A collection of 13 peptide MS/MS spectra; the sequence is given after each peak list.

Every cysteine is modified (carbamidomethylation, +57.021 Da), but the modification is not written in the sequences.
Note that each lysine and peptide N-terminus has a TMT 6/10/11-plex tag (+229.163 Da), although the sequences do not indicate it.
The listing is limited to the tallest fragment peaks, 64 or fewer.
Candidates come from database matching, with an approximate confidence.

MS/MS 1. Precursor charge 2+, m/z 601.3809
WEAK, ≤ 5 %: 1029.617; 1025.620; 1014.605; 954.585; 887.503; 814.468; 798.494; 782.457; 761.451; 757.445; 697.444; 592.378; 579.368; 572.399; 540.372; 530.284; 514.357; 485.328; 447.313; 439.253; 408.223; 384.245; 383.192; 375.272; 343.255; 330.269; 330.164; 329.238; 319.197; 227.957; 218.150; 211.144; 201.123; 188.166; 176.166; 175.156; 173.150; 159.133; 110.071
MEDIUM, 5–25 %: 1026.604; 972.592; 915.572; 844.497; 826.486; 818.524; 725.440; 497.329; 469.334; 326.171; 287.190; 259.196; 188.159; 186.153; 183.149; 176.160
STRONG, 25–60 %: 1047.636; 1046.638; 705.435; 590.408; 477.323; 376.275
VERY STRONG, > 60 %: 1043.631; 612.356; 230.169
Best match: GPLDITK (confident)
Matched peaks: internal PL-CO at 183.149, internal PL at 211.144, cleaved tag at 230.169, a1 at 259.196, b1 at 287.190, internal PLD at 326.171, internal DIT at 330.164, y1 at 376.275, b2 at 384.245, internal PLDI at 439.253, a3 at 469.334, y2 at 477.323, b3 at 497.329, y3-H2O at 572.399, y3 at 590.408, parent-H2O++ at 592.378, b4 at 612.356, a5 at 697.444, y4 at 705.435, b5 at 725.440, a6 at 798.494, y5 at 818.524, b6 at 826.486, y6 at 915.572

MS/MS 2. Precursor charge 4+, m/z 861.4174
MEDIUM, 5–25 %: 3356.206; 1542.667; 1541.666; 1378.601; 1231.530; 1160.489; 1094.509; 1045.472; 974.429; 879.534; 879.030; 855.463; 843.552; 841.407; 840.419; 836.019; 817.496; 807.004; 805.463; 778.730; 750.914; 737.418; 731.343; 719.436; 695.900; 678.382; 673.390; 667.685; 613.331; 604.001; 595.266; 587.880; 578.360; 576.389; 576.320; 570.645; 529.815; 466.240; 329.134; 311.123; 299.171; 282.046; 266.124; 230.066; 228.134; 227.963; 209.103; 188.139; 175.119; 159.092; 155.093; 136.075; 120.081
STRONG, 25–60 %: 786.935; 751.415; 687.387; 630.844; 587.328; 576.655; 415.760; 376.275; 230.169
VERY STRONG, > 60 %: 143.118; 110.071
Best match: KQDLDDSLQAHQYFADANEAESWM(ox)R (confident)
Matched peaks: immonium H at 110.071, immonium F at 120.081, immonium Y at 136.075, immonium W at 159.092, y1 at 175.119, internal AH at 209.103, cleaved tag at 230.169, internal HQ at 266.124, b3++ at 415.760, b5++ at 529.815, b11+++ at 570.645, b6++ at 587.328, y4 at 595.266, b12+++ at 613.331, b7++ at 630.844, b13+++ at 667.685, b8-H2O++ at 678.382, b8++ at 687.387, y6-CH4SO at 731.343, b9++ at 751.415, b16+++ at 778.730, b10++ at 786.935, b18+++ at 840.419, b11++ at 855.463, y8-CH4SO at 974.429, y9-CH4SO at 1045.472, y10-CH4SO at 1160.489, y11-CH4SO at 1231.530, y12-CH4SO at 1378.601, y13-CH4SO at 1541.666, y13-CH4SO isotope at 1542.667

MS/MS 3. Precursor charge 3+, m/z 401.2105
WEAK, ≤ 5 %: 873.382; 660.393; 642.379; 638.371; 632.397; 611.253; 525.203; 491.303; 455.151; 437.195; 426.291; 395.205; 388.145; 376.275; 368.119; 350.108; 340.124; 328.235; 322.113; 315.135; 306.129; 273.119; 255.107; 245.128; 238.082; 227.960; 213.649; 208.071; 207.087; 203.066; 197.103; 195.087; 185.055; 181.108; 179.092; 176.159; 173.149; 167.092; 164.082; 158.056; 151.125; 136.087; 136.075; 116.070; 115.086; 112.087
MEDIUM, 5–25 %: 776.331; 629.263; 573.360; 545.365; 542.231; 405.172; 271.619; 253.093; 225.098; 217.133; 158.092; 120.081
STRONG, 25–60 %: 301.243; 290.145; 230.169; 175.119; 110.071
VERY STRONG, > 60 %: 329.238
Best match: VPFSHDDR (confident)
Matched peaks: immonium H at 110.071, immonium R-NH3 at 112.087, immonium F at 120.081, y1-NH3 at 158.092, y1 at 175.119, internal SH-CO at 197.103, internal SH-H2O at 207.087, internal PF-CO at 217.133, internal SH at 225.098, cleaved tag at 230.169, internal PF at 245.128, internal HD at 253.093, y4++ at 271.619, y2-NH3 at 273.119, y2 at 290.145, a1 at 301.243, y5-H2O++ at 306.129, y5++ at 315.135, internal SHD-H2O at 322.113, b1 at 329.238, internal SHD at 340.124, internal HDD at 368.119, y3-NH3 at 388.145, parent-H2O+++ at 395.205, y3 at 405.172, b2 at 426.291, y7++ at 437.195, internal SHDD at 455.151, y4-NH3 at 525.203, y4 at 542.231, a3 at 545.365, b3 at 573.360, y5-H2O at 611.253, y5 at 629.263, a4 at 632.397, b4-H2O at 642.379, b4 at 660.393, y6 at 776.331, y7 at 873.382

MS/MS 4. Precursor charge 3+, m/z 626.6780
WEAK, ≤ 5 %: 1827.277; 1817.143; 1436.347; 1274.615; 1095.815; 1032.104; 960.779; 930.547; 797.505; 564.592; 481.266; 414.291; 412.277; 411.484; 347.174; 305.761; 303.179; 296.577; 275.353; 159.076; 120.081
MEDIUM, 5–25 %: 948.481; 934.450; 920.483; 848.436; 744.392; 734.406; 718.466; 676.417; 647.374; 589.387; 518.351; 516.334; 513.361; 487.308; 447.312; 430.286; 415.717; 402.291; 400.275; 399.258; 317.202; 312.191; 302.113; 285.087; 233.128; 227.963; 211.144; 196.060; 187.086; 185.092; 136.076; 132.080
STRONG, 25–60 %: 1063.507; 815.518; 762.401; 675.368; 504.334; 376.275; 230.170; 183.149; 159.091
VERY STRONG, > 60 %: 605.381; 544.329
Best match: SINMSWDPITQK (confident)
Matched peaks: immonium W at 159.091, internal PI-CO at 183.149, internal PI at 211.144, cleaved tag at 230.170, internal WD at 302.113, internal PIT at 312.191, b1 at 317.202, y1 at 376.275, y5-H2O++ at 399.258, a2 at 402.291, b2-H2O at 412.277, b2 at 430.286, y2-NH3 at 487.308, y2 at 504.334, a3 at 516.334, b3 at 544.329, y3 at 605.381, a4 at 647.374, b4 at 675.368, y4 at 718.466, a5 at 734.406, b5-H2O at 744.392, b5 at 762.401, y5-H2O at 797.505, y5 at 815.518, a6 at 920.483, y6 at 930.547, b6 at 948.481, b7 at 1063.507

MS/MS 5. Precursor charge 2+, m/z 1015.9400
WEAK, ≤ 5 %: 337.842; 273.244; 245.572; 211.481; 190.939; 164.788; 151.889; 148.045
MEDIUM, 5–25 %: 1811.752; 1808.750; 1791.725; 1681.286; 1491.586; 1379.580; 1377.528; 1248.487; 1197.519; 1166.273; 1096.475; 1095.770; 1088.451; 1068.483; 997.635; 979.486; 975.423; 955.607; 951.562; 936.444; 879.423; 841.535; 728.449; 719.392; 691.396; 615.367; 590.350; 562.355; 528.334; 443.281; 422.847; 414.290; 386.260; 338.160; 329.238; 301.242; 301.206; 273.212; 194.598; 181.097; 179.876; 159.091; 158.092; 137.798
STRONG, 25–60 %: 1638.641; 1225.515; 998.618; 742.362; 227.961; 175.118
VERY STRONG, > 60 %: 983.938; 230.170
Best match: VGGFECGCEPGWSGM(ox)R (confident)
Matched peaks: y1-NH3 at 158.092, immonium W at 159.091, y1 at 175.118, cleaved tag at 230.170, a1 at 301.242, b1 at 329.238, b2 at 386.260, b3 at 443.281, a4 at 562.355, b4 at 590.350, a5 at 691.396, b5 at 719.392, y7-CH4SO at 742.362, b6 at 879.423, b7 at 936.444, parent-CH4SO++ at 983.938, a8 at 1068.483, y10-CH4SO at 1088.451, b8 at 1096.475, a9 at 1197.519, b9 at 1225.515, y11-CH4SO at 1248.487, y12-CH4SO at 1377.528, b11 at 1379.580, y15-CH4SO at 1638.641

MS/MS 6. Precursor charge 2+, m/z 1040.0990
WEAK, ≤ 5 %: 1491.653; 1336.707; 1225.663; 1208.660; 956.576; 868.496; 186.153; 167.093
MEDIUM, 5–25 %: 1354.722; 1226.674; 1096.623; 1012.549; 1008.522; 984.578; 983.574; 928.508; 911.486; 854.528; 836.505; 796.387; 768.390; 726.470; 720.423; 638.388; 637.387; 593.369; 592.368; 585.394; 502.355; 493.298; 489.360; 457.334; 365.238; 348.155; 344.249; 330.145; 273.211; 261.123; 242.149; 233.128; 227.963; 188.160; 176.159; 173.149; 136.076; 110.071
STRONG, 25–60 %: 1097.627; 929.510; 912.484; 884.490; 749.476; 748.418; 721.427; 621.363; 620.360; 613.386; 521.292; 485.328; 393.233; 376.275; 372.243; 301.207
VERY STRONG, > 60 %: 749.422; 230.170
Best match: AAIQIQEPYSPYLK (confident)
Matched peaks: immonium Y at 136.076, cleaved tag at 230.170, a1 at 273.211, b1 at 301.207, internal PYS-H2O at 330.145, a2 at 344.249, internal PYS at 348.155, b2 at 372.243, y1 at 376.275, a3 at 457.334, b3 at 485.328, y2 at 489.360, a4 at 585.394, b4 at 613.386, b5 at 726.470, y4 at 749.476, y5 at 836.505, b6 at 854.528, b7 at 983.574, b7 isotope at 984.578, y7 at 1096.623, y8 at 1225.663, y9-NH3 at 1336.707

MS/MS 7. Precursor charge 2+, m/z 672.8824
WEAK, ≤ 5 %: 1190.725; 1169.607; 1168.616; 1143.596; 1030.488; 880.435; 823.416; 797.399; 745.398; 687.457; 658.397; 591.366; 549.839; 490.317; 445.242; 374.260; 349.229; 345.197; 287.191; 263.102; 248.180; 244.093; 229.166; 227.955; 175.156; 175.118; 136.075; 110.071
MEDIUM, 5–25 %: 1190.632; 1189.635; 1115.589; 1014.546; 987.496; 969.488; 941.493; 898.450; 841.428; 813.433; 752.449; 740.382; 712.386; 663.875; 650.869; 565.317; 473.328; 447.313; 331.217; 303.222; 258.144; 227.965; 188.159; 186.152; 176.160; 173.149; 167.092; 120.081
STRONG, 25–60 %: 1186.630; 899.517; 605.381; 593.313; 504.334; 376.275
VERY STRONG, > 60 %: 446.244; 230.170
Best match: TDFFTGAK (confident)
Matched peaks: immonium F at 120.081, cleaved tag at 230.170, internal DF at 263.102, a1 at 303.222, b1 at 331.217, y1 at 376.275, b2 at 446.244, y2 at 447.313, y3 at 504.334, a3 at 565.317, b3 at 593.313, y4 at 605.381, parent-H2O++ at 663.875, a4 at 712.386, b4 at 740.382, y5 at 752.449, a5 at 813.433, b5-H2O at 823.416, b5 at 841.428, b6-H2O at 880.435, b6 at 898.450, y6 at 899.517, a7 at 941.493, b7 at 969.488, y7 at 1014.546

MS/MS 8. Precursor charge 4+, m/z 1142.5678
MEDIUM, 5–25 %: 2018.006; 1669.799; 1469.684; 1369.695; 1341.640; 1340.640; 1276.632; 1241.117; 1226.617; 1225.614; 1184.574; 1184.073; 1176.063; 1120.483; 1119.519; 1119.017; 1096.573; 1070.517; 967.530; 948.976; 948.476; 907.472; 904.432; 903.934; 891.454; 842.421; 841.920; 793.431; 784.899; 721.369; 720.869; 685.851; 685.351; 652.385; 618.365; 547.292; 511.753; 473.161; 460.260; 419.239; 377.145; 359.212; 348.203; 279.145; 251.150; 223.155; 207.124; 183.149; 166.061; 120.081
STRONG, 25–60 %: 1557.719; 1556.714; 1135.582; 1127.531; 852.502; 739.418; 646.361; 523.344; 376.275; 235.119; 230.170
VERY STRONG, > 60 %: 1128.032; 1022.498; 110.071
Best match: ETSVFNDLPHAQNVNQDDIIAPIHISEDEEDLSEFK (confident)
Matched peaks: immonium H at 110.071, immonium F at 120.081, internal PH-CO at 207.124, internal IH-CO at 223.155, cleaved tag at 230.170, internal PH at 235.119, internal IH at 251.150, internal LPH at 348.203, b1 at 359.212, y1 at 376.275, internal FND at 377.145, internal LPHA at 419.239, b2 at 460.260, internal NQDD at 473.161, y2 at 523.344, b3 at 547.292, a4 at 618.365, b4 at 646.361, y3 at 652.385, b10++ at 685.351, b10++ isotope at 685.851, b11++ at 720.869, b11++ isotope at 721.369, y4 at 739.418, b12++ at 784.899, b5 at 793.431, b13++ at 841.920, b13++ isotope at 842.421, y5 at 852.502, b14++ at 891.454, y13++ at 903.934, y13++ isotope at 904.432, b6 at 907.472, b15++ at 948.476, b15++ isotope at 948.976, y6 at 967.530, b7 at 1022.498, y7 at 1096.573, b18-NH3++ at 1119.017, b18-NH3++ isotope at 1119.519, b18++ at 1127.531, b18++ isotope at 1128.032, b8 at 1135.582, b19++ at 1184.073, b19++ isotope at 1184.574, y8 at 1225.614, y8 isotope at 1226.617, y9 at 1340.640, y9 isotope at 1341.640, b10 at 1369.695, y10 at 1469.684, y11 at 1556.714, y11 isotope at 1557.719, y12 at 1669.799

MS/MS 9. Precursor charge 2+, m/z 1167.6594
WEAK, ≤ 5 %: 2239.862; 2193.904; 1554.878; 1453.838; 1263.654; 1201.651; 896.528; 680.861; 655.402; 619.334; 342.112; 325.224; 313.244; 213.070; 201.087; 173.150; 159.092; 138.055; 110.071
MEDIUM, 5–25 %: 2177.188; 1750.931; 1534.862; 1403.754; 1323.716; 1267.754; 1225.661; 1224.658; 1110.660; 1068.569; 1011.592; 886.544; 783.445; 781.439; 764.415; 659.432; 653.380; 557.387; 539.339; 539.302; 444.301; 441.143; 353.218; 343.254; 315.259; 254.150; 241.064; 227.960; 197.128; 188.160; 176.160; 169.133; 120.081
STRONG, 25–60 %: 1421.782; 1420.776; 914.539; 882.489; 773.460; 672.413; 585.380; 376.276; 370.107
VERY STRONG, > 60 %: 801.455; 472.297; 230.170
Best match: LEISELPVGVWTQNYK (confident)
Matched peaks: immonium W at 159.092, internal PV-CO at 169.133, internal PV at 197.128, cleaved tag at 230.170, internal PVG at 254.150, a1 at 315.259, b1 at 343.254, internal PVGV at 353.218, y1 at 376.276, a2 at 444.301, b2 at 472.297, y2 at 539.339, a3 at 557.387, b3 at 585.380, y3 at 653.380, b4 at 672.413, y4-NH3 at 764.415, a5 at 773.460, y4 at 781.439, b5-H2O at 783.445, b5 at 801.455, y5 at 882.489, a6 at 886.544, b6-H2O at 896.528, b6 at 914.539, b7 at 1011.592, y6 at 1068.569, b8 at 1110.660, y8 at 1224.658, y8 isotope at 1225.661, y9 at 1323.716, y10-NH3 at 1403.754, y10 at 1420.776, y10 isotope at 1421.782

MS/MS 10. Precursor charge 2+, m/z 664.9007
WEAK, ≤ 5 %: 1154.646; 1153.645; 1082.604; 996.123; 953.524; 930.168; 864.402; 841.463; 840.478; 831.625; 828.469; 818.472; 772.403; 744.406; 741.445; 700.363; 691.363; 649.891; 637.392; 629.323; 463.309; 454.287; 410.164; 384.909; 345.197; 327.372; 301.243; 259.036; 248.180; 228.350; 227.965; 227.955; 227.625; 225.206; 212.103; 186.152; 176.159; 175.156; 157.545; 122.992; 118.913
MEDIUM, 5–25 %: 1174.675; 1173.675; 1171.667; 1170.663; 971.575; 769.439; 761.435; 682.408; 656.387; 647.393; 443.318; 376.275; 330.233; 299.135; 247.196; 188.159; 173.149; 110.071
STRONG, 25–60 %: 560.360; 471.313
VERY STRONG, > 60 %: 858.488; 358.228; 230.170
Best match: QLPNSPSK (confident)
Matched peaks: internal PN at 212.103, cleaved tag at 230.170, internal PNS at 299.135, a1 at 330.233, b1 at 358.228, y1 at 376.275, a2 at 443.318, b2-NH3 at 454.287, y2 at 463.309, b2 at 471.313, y3 at 560.360, y4 at 647.393, parent-NH3++ at 656.387, b4 at 682.408, a5 at 741.445, y5-NH3 at 744.406, y5 at 761.435, b5 at 769.439, y6-H2O at 840.478, y6-NH3 at 841.463, y6 at 858.488, b7 at 953.524, y7 at 971.575

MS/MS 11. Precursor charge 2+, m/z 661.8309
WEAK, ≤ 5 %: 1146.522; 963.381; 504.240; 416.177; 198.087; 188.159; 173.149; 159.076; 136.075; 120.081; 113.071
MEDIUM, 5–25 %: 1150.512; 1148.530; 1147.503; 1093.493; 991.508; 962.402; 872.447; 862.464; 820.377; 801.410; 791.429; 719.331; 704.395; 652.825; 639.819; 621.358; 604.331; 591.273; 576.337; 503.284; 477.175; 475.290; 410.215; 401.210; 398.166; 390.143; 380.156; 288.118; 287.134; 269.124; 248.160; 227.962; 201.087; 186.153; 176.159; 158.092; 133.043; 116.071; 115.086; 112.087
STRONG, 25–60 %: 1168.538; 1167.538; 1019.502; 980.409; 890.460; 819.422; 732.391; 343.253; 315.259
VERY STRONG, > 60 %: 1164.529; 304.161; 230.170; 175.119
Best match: ICTQSAEER (confident)
Matched peaks: immonium R-NH3 at 112.087, immonium C(cam) at 133.043, y1-NH3 at 158.092, internal SA at 159.076, y1 at 175.119, internal AE at 201.087, cleaved tag at 230.170, y2-NH3 at 287.134, internal SAE at 288.118, y2 at 304.161, a1 at 315.259, b1 at 343.253, internal CTQ at 390.143, y3-NH3 at 416.177, a2 at 475.290, internal CTQS at 477.175, b2 at 503.284, y4 at 504.240, a3 at 576.337, y5 at 591.273, b3 at 604.331, parent-H2O++ at 652.825, a4 at 704.395, y6 at 719.331, b4 at 732.391, a5 at 791.429, b5-H2O at 801.410, b5 at 819.422, y7 at 820.377, a6 at 862.464, b6-H2O at 872.447, b6 at 890.460, y8-H2O at 962.402, y8-NH3 at 963.381, y8 at 980.409, a7 at 991.508, b7 at 1019.502

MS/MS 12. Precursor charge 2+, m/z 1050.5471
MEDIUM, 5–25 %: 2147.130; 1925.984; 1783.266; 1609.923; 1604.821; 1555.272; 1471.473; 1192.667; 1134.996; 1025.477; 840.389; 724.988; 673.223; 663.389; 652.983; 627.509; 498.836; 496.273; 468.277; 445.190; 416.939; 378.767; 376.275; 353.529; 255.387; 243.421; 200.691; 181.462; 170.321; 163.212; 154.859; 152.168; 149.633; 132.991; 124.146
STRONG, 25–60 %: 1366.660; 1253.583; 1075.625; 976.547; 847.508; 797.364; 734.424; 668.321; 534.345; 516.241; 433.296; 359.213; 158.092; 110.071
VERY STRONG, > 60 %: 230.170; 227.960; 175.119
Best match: EHGDEVEVELAETGK (confident)
Matched peaks: immonium H at 110.071, cleaved tag at 230.170, b1 at 359.213, y1 at 376.275, y2 at 433.296, a2 at 468.277, b2 at 496.273, y3 at 534.345, y4 at 663.389, b4 at 668.321, y5 at 734.424, b5 at 797.364, y6 at 847.508, y7 at 976.547, b7 at 1025.477, y8 at 1075.625, b9 at 1253.583, b10 at 1366.660, y13 at 1604.821

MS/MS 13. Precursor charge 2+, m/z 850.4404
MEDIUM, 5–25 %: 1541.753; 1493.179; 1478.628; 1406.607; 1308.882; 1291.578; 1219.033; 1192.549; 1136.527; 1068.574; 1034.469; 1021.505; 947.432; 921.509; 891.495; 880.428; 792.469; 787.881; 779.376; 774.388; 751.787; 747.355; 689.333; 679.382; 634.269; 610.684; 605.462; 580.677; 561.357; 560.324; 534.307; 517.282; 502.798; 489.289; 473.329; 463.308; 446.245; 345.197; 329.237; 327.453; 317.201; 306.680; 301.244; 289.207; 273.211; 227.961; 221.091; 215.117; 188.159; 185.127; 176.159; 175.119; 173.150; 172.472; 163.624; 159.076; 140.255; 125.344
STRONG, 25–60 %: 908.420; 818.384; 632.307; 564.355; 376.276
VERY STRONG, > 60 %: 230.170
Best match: SEADFEIDTSK (confident)
Matched peaks: cleaved tag at 230.170, a1 at 289.207, b1 at 317.201, y1 at 376.276, b2 at 446.245, y2 at 463.308, a3 at 489.289, b3 at 517.282, y3 at 564.355, b4 at 632.307, y4 at 679.382, b5 at 779.376, y5 at 792.469, a6 at 880.428, b6 at 908.420, y6 at 921.509, b7 at 1021.505, y7 at 1068.574, b8 at 1136.527

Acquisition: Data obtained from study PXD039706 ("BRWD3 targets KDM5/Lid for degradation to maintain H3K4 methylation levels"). The analysed material came from Drosophila melanogaster. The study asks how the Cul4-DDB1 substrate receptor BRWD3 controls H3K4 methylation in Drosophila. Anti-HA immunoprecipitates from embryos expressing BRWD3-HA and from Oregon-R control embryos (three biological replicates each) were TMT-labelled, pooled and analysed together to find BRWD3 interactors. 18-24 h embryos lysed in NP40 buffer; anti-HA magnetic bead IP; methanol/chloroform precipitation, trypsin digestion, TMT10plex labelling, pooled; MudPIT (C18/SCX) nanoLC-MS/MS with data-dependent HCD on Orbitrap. Experimental condition: material: embryos; time: 18-24 h after egg laying; extract: anti-HA immunoprecipitation; mixed conditions: BRWD3-HA IP and Oregon-R control IP, 3 replicates each. Cleaved with trypsin. The fragmentation method was HCD, and the measurements were made on Orbitrap Fusion.